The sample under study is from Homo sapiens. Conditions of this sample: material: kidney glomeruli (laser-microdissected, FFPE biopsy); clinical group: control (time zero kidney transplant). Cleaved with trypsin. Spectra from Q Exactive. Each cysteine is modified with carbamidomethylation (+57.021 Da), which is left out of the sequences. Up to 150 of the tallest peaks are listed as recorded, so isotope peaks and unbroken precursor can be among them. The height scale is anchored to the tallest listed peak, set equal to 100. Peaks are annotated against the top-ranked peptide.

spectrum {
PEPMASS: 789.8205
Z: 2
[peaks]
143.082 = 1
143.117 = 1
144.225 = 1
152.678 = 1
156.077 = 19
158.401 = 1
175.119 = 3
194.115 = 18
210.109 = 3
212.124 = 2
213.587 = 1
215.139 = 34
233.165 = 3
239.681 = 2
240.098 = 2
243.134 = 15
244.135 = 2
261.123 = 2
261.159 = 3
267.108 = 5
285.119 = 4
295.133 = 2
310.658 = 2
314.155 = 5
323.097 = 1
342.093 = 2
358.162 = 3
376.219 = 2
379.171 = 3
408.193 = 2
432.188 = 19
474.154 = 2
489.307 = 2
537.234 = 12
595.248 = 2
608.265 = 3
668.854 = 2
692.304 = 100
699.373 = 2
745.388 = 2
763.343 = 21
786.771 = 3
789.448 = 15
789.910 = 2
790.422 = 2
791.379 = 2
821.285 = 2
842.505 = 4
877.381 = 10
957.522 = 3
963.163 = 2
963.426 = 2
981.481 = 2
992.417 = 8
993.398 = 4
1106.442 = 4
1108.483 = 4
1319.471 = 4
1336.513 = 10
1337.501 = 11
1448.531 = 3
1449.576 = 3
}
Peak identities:
156.077 y1
215.139 a2
243.134 b2
244.135 b2 M+1
261.123 int PY
267.108 y2-H2O
285.119 y2
358.162 b3
408.193 int PYF
432.188 y3
537.234 int PYFE
595.248 y4
692.304 y5
763.343 y6
877.381 y7
992.417 y8
1106.442 y9
1319.471 y11-NH3
1336.513 y11
1448.531 y12-NH3
Assignment: IEDDNDNAPYFEH - confident
Modifications: none
Chemical formula: C68H91N17O27
Mass error: -0.4 ppm
Intensity explained: 67%
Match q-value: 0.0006
Protein match: Desmocollin-1 (DSC1, Q08554)
Residues: 232-244
Protein's organism: Homo sapiens
Peptide ends: one end was not made by the enzyme
Order not fixed by the main ion series: I1-E2